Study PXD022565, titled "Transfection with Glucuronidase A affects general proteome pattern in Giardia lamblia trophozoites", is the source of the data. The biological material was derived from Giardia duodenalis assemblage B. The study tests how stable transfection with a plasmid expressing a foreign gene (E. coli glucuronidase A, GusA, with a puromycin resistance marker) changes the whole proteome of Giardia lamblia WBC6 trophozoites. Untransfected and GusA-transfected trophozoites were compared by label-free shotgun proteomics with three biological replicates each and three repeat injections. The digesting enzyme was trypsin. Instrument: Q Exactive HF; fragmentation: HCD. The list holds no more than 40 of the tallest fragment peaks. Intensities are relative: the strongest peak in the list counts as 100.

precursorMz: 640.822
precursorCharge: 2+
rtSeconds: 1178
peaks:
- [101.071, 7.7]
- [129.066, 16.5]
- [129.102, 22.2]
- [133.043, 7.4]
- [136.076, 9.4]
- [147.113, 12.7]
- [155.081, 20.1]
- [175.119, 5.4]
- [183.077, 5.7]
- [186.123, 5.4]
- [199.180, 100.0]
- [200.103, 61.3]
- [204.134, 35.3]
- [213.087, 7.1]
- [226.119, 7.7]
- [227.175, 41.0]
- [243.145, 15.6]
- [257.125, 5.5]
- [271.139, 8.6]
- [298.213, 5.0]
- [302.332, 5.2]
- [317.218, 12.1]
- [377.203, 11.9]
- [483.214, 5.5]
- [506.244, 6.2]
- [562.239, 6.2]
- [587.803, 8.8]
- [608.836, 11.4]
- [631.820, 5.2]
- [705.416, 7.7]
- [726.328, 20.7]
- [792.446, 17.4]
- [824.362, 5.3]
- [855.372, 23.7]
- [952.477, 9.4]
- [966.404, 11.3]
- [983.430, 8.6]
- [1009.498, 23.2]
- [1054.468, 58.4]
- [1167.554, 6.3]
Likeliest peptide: IIAQEGYETEK
Match confidence: very strong
Theoretical neutral mass: 1279.6296 Da
Bonds covered: 8 of 10
Source protein: Clathrin associated adaptor complex/ mu2 subunit/ C-terminal domain protein (QR46_2108, A0A132NUX3)
Species: Giardia duodenalis
Assignments:
- 147.11: y1 +K
- 377.20: y3 +TE
- 506.24: y4 +E
- 726.33: y6 +GY
- 855.37: y7 +E
- 983.43: y8 +Q
- 1054.47: y9 +A
- 1167.55: y10 +I
- 227.18: b2 +II
- 298.21: b3 +A
- 129.10: y1-H2O
- 966.40: y8-NH3
- 483.21: y8-H2O 2+
- 199.18: a2
- 631.82: parent-H2O 2+
- 200.10: internal-AQ
- 101.07: Imm-Q
- 136.08: Imm-Y